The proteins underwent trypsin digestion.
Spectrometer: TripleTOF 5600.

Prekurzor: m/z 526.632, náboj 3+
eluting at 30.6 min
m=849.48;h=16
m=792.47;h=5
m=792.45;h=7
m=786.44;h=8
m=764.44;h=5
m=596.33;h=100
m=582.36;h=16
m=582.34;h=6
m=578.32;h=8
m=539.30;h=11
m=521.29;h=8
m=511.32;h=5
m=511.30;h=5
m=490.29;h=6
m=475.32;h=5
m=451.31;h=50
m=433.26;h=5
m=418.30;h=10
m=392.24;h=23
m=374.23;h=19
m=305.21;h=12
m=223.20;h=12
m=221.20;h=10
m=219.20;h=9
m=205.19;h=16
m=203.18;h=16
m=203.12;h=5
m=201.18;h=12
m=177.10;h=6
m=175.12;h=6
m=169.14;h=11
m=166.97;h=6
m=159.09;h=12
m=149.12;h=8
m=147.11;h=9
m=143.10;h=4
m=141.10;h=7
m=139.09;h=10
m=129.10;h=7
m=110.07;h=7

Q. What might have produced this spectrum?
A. (itraq8)-SFGPVGFMK(itraq8)
Estimated probability: 99%

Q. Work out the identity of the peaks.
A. 451.31 [y1+], 582.36 [y2+], 786.44 [y4+], 392.24 [b1+], 539.30 [b2+], 596.33 [b3+], 792.45 [b5+], 849.48 [b6+], 521.29 [b2-H2O+], 578.32 [b3-H2O+], 511.32 [a2+], 305.21 [intact tag]

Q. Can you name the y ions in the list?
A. y1, y2 and y4.